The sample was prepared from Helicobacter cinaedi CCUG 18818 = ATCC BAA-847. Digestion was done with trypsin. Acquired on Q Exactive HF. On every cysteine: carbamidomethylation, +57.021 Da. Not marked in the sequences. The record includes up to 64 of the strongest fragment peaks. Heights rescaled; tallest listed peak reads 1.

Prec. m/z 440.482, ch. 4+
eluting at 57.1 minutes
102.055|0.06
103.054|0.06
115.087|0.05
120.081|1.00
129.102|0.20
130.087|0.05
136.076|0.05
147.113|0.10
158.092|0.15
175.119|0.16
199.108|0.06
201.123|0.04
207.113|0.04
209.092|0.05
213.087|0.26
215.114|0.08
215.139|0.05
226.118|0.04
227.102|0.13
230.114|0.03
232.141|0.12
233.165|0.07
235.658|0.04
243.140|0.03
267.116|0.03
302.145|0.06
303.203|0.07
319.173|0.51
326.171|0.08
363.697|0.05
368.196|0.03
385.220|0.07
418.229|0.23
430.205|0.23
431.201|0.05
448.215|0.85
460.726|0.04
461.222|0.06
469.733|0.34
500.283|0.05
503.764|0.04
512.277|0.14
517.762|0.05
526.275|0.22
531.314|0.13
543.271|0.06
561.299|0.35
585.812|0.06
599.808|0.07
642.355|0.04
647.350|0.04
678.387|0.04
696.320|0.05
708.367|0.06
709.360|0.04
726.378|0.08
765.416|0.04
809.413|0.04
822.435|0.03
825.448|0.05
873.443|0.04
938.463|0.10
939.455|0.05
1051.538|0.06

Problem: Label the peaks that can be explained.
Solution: 175.12 y1 | 232.14 y2 | 319.17 y3 | 448.22 y4 | 561.30 y5 | 708.37 y6 | 500.28 b4 | 726.38 b6 | 363.70 b6^2+ | 938.46 b8 | 469.73 b8^2+ | 1051.54 b9 | 526.28 b9^2+ | 599.81 b10^2+ | 158.09 y1-NH3 | 215.11 y2-NH3 | 302.15 y3-NH3 | 430.21 y4-H2O | 226.12 b2-NH3 | 460.73 b8-H2O^2+ | 461.22 b8-NH3^2+ | 517.76 b9-NH3^2+ | 647.35 b11-H2O^2+ | 199.11 internal EP-CO | 209.09 internal EP-H2O | 213.09 internal PD | 227.10 internal EP | 326.17 internal PDI | 102.06 immonium E | 120.08 immonium F

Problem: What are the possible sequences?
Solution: NKKEPEPDIFIESGR 0.98

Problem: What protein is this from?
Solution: Arginine decarboxylase (speA, A0AAI8QI58), residues 309 to 323.

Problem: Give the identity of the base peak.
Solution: The peak at m/z 120.081 comes from immonium F, that is, the immonium ion of phenylalanine.